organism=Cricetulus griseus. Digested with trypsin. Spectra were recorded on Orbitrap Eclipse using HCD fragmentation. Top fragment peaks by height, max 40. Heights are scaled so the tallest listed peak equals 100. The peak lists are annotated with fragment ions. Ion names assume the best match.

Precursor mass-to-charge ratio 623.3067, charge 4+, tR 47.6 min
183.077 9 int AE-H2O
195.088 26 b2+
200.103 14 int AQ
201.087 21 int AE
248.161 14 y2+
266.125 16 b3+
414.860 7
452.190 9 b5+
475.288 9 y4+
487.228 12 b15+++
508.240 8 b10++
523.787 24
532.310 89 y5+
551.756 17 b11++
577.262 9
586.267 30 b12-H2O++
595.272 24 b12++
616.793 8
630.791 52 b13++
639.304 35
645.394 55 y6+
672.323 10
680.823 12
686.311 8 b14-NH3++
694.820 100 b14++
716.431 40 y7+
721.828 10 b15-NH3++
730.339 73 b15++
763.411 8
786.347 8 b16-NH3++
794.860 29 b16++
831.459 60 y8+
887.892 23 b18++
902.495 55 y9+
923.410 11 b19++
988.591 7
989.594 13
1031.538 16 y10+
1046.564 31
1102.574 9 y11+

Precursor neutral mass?
By the relation M = (m/z − 1.00728) × 4, M is 2489.198 Da.

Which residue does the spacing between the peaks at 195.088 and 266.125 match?
The spacing of 71.037 matches alanine (A), whose residue mass is 71.037.

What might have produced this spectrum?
{"GHAADGLQHQSSAQAEADALGNLTK": "near certain"}